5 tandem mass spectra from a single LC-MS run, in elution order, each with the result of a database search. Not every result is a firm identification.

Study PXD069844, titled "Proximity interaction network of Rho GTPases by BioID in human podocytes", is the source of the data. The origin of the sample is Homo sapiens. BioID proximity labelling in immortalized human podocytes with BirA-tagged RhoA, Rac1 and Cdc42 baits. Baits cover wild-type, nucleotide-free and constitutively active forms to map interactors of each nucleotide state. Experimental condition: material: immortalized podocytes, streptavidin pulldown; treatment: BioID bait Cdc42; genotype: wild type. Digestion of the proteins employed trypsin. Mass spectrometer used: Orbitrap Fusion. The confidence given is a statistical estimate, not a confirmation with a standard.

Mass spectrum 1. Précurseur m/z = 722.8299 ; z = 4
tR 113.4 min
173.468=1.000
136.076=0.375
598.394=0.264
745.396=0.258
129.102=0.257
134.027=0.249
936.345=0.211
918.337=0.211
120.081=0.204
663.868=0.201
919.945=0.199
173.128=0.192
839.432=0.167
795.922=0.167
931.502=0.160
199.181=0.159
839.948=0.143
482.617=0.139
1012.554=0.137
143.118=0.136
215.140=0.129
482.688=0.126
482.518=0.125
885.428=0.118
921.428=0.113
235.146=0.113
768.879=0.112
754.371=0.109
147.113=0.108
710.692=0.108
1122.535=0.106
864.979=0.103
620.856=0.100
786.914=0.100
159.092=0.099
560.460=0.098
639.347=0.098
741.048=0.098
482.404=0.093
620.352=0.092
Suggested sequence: EKWDC[+58.0055]ESIC[+58.0055]STYSNLYNHPQLIK via the M+1 peak
Confidence in the match: probable
Species: Homo sapiens
Marked peaks: 136.076 (immonium Y), 598.394 (y(5)), 745.396 (y(12)^2), 129.102 (y(1)-18), 936.345 (b(7)), 918.337 (b(7)-18), 663.868 (y(11)^2), 919.945 (y(15)^2), 839.432 (y(14)^2), 795.922 (y(13)^2), 1012.554 (y(8)), 147.113 (y(1)), 620.856 (y(10)^2+i), 786.914 (y(13)-18^2), 159.092 (immonium W), 620.352 (y(10)^2)

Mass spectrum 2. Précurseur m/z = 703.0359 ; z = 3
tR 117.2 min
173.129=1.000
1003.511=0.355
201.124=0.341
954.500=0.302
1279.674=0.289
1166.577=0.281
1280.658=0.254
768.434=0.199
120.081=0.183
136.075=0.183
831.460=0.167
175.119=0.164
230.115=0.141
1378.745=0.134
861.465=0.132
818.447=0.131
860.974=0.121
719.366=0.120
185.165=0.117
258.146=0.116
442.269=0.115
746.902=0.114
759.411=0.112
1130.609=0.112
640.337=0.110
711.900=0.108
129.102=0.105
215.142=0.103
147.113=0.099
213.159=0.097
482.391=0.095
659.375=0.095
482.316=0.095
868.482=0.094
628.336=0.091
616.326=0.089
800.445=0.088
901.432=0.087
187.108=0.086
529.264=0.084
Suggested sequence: SLGETQLVLYGDVEELK[+58.0055]R
Confidence in the match: likely
Marked peaks: 173.129 (a(2)), 1003.511 (y(8)), 201.124 (b(2)), 1279.674 (y(10)), 1166.577 (y(9)), 136.075 (immonium Y), 831.460 (y(6)), 175.119 (y(1)), 230.115 (TQ internal), 1378.745 (y(11)), 860.974 (y(14)^2), 185.165 (LV-28 internal), 258.146 (b(3)), 442.269 (TQLV internal), 640.337 (y(10)^2), 213.159 (LV internal)

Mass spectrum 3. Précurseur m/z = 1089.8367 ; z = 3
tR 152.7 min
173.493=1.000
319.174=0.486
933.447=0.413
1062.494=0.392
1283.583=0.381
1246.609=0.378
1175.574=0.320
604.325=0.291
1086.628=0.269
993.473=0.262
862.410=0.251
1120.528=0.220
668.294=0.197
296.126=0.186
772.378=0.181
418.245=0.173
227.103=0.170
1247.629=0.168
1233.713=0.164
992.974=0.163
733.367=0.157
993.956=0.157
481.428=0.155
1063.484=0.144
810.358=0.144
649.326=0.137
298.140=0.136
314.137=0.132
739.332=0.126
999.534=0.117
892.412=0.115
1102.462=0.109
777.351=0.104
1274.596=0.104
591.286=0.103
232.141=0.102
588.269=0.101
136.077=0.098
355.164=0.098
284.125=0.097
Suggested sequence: K[+58.0055]SDLFQDDLYPDTAGPEAALEAEEWVSGR
Confidence in the match: likely
Marked peaks: 319.174 (y(3)), 933.447 (y(8)), 1062.494 (y(9)), 1283.583 (b(10)), 1246.609 (y(11)), 1175.574 (y(10)), 604.325 (y(5)), 993.473 (y(19)^2+i), 862.410 (y(7)), 1120.528 (b(9)), 296.126 (PDT-18 internal), 772.378 (y(14)^2), 418.245 (y(4)), 227.103 (PE internal), 992.974 (y(19)^2), 733.367 (y(6)), 649.326 (b(5)), 298.140 (PEA internal), 314.137 (PDT internal), 739.332 (b(12)-18^2), 892.412 (b(7)), 232.141 (y(2)), 136.077 (immonium Y), 355.164 (AGPE internal), 284.125 (GPE internal)

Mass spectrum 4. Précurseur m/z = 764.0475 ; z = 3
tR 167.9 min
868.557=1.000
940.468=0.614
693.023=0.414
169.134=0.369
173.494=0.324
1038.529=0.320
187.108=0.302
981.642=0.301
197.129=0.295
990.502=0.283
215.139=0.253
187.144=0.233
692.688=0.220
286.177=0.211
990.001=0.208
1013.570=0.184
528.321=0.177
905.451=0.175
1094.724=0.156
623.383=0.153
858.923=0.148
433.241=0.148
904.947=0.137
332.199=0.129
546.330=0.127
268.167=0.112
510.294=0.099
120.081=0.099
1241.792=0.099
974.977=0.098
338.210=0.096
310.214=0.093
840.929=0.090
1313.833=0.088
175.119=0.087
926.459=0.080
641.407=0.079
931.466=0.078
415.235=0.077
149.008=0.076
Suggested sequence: DVPVAEEVSALFAGELNPVAPK + a calcium ion in place of two protons (+37.947 Da) (site open)
Confidence in the match: unlikely
Marked peaks: 940.468 (y(18)^2), 693.023 (y(20)^3+i), 1038.529 (y(20)^2), 187.108 (a(2)), 990.502 (y(19)^2+i), 692.688 (y(20)^3), 990.001 (y(19)^2), 905.451 (y(8)), 904.947 (y(17)^2), 332.199 (ALF internal), 268.167 (PVA internal), 120.081 (immonium F), 926.459 (b(9)), 931.466 (y(18)-18^2)

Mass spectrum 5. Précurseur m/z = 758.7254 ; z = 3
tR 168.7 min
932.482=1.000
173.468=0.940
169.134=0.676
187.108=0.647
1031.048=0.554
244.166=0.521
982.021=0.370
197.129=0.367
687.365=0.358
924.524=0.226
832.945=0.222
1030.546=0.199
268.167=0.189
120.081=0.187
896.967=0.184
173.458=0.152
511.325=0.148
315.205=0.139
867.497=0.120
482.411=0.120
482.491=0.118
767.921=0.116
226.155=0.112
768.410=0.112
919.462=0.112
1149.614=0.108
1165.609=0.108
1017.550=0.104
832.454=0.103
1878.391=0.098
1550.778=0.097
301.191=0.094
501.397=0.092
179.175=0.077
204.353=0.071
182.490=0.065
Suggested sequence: not identified